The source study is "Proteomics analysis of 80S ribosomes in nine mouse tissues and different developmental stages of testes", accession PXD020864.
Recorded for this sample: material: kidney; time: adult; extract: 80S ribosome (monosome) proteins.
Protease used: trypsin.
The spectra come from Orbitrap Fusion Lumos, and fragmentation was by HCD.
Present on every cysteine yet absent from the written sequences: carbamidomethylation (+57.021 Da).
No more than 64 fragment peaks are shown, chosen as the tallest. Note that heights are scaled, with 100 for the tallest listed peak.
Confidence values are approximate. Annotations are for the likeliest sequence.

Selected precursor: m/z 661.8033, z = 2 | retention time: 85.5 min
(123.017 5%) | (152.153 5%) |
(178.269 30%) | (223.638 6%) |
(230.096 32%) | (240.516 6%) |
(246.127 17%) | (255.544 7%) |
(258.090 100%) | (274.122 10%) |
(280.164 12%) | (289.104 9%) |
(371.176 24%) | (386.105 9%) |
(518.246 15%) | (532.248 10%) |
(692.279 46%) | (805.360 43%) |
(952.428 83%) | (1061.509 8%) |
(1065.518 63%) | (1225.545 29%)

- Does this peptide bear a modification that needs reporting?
  The answer is no.

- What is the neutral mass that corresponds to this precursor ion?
  1321.592 Da, which is the difference m/z − 1.00728 multiplied by 2.

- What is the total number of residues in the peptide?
  10 residues.

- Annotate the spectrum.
  258.090 -> b2 | 952.428 -> y7 | 1065.518 -> y8 | 692.279 -> y5 | 805.360 -> y6 | 230.096 -> a2 | 1225.545 -> y9 | 371.176 -> b3 | 246.127 -> int CI-28 | 518.246 -> b4 | 532.248 -> y4 | 274.122 -> int CI

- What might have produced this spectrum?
  PCIFICENNR, high

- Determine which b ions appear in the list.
  b2, b3 and b4.

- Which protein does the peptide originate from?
  Pyruvate dehydrogenase E1 component subunit alpha, somatic form, mitochondrial (Pdha1, P35486), residues 217 to 226.

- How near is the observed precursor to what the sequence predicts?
  The calculated m/z equals 661.8026; accordingly, the error equals +1.0 ppm.